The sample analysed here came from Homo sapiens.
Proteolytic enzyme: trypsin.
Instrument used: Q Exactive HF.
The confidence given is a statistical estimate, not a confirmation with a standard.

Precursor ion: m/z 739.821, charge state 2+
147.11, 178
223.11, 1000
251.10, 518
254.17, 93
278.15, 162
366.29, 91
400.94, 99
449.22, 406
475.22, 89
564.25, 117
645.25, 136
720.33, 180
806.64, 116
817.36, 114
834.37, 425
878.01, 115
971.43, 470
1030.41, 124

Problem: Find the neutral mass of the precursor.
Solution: A neutral mass of 1477.627 Da follows from (m/z − 1.00728) × 2.

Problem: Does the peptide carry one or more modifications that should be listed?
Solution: The answer is no.

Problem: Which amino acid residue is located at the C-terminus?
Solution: Lysine, written K.

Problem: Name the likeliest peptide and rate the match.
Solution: SYEQHNGVDGNMK [firm]

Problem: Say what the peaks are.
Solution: 147.11 [y1]; 278.15 [y2]; 449.22 [y4]; 564.25 [y5]; 720.33 [y7]; 834.37 [y8]; 971.43 [y9]; 251.10 [b2]; 645.25 [b5]; 1030.41 [b9]; 817.36 [y8-NH3]; 223.11 [a2]

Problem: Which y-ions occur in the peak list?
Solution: y1, y2, y4, y5, y7, y8 and y9.